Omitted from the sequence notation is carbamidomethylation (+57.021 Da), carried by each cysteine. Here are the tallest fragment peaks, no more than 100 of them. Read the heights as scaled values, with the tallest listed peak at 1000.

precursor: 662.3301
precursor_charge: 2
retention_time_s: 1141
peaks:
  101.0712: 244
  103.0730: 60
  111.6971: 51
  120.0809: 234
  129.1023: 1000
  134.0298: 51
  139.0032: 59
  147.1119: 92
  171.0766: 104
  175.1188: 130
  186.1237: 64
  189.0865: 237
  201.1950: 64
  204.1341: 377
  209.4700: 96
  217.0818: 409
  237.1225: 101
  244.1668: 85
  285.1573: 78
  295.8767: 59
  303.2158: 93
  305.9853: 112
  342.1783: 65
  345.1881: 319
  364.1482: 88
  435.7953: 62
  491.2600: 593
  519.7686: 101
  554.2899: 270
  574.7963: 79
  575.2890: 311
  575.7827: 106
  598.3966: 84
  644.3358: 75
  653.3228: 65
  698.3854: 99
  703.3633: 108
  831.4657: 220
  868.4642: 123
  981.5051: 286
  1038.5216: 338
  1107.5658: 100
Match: SEFEKENQKGK (0.99)
Modified residues: none
Molecular formula: C56H90N16O21
Calculated mass: 1322.6466 Da
Error: -0.8 ppm
Explained intensity: 48%
Bonds covered: 6 of 10
From protein: Early endosome antigen 1 (EEA1, Q15075)
Taxon: Homo sapiens
Observed mass: 1322.646 Da
Stretches of unproven order: S1-E2, E6-K9
Peak annotations: 101.0712 = imm Q | 120.0809 = imm F | 129.1023 = y(1)-18 | 147.1119 = y(1) | 186.1237 = y(2)-18 | 189.0865 = a(2) | 204.1341 = y(2) | 217.0818 = b(2) | 364.1482 = b(3) | 554.2899 = y(9)^2 | 653.3228 = p-18^2 | 703.3633 = y(6) | 831.4657 = y(7) | 1107.5658 = y(9)

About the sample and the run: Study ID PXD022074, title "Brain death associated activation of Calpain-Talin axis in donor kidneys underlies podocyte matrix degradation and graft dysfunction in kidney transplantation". The sample was taken from Homo sapiens. Sample conditions: run type: fraction series; material: kidney cortex biopsy, pooled; fraction: gel slice 05. Peptides were generated by digestion with trypsin. The data come from Q Exactive HF.